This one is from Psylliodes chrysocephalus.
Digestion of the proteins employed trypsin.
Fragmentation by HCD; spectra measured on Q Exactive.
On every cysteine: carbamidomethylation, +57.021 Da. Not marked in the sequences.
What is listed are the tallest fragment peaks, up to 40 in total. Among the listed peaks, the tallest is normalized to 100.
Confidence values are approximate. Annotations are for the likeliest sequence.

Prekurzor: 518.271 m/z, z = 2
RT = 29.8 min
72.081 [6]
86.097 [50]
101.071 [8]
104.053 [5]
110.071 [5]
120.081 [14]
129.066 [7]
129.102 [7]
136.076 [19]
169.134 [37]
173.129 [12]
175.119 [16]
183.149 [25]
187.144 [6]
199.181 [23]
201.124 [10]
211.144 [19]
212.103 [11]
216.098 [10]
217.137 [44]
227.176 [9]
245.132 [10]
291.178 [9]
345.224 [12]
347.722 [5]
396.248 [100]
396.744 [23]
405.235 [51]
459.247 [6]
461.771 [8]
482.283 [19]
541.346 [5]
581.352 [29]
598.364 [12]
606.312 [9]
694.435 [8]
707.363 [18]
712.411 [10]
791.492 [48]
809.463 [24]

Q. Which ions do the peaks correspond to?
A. {"175.119": "y1+ +R", "459.247": "y3+ +HF", "606.312": "y4+ +F", "707.363": "y5+ +T", "129.066": "b2+ +GA", "216.098": "b3+ +S", "101.071": "a2+", "86.097": "Imm-L/I", "110.071": "Imm-H", "120.081": "Imm-F"}

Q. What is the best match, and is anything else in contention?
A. GASLTFHFR
Assignment confidence: 99%
Also possible: none close
Probable second peptide in the scan: LMPIVHGLR, charge 2, m/z 518.31; its peaks: b2+ 245.132, y3+ 345.224, y4+ 482.283, y5+ 581.352, y6+ 694.435, y7+ 791.492